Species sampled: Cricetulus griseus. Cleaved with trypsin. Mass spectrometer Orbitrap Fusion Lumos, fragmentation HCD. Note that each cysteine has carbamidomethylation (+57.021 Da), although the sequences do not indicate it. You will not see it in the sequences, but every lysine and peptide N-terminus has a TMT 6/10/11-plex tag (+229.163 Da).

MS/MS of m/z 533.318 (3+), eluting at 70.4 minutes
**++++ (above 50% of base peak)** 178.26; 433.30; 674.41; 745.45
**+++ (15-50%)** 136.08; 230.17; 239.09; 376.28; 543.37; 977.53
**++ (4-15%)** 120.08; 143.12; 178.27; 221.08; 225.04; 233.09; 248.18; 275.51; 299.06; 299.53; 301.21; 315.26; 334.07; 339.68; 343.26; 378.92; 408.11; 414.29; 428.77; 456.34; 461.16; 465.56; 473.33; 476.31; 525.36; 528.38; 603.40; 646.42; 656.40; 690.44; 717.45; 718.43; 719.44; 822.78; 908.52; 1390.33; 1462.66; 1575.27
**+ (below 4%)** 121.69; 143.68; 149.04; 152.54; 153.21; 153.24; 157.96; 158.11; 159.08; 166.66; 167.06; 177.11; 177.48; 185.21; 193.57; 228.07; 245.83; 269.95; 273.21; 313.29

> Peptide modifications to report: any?
No, nothing to report.

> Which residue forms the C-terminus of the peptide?
Lysine [K].

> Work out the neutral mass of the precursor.
1596.932 Da = 3 × (m/z − 1.00728).

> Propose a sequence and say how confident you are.
LLSMAYSAVGK
Posterior probability: 99%
Other candidates: none

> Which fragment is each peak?
136.08  immonium Y
159.08  int. SA
230.17  intact tag
315.26  a(1)
343.26  b(1)
376.28  y(1)
433.30  y(2)
456.34  b(2)
525.36  b(3)-H2O
543.37  b(3)
603.40  y(4)
646.42  a(4)
656.40  b(4)-H2O
674.41  b(4)
690.44  y(5)
717.45  a(5)
745.45  b(5)
908.52  b(6)
977.53  b(7)-H2O

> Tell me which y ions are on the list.
y1, y2, y4 and y5.

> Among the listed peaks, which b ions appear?
b1, b2, b3, b4, b5 and b6.